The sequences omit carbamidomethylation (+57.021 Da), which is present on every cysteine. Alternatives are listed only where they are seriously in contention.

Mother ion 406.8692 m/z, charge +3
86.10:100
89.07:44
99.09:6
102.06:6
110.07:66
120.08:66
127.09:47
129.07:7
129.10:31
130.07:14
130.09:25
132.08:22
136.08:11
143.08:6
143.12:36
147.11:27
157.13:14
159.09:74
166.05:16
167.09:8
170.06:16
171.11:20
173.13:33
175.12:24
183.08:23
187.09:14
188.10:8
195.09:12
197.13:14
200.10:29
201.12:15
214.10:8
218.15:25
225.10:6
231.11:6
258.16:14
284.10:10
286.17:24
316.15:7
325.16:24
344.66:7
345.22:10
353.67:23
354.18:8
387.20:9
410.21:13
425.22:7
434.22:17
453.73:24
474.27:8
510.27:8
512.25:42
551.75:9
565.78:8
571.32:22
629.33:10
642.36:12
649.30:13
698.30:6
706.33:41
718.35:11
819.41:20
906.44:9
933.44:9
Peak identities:
- imm. E, 102.06
- imm. H, 110.07
- imm. F, 120.08
- y(1)-18, 129.10
- y(1)-17, 130.09
- y(1), 147.11
- imm. W, 159.09
- y(2)-17, 201.12
- y(2), 218.15
- a(2), 258.16
- y(7)(2+), 410.21
- y(4), 434.22
- y(9)-17(2+), 551.75
- y(6), 718.35
- y(7), 819.41
- y(8), 933.44
Assignment: VWNTFHSEAK
Est. probability: 98%
Mods: none | Monoisotopic mass: 1217.5829 Da | Error: +2.3 ppm | Bond coverage: 6 of 9 | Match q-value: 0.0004 | Measured neutral mass: 1217.586 Da
Another precursor seems to contribute: AQLSLGHSYSR (3+), giving y(1) 175.12, b(2) 200.10, y(4) 512.25, y(5) 649.30, y(6) 706.33, y(8) 906.44

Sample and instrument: The peptides result from digestion with trypsin. Method used for fragmentation: HCD.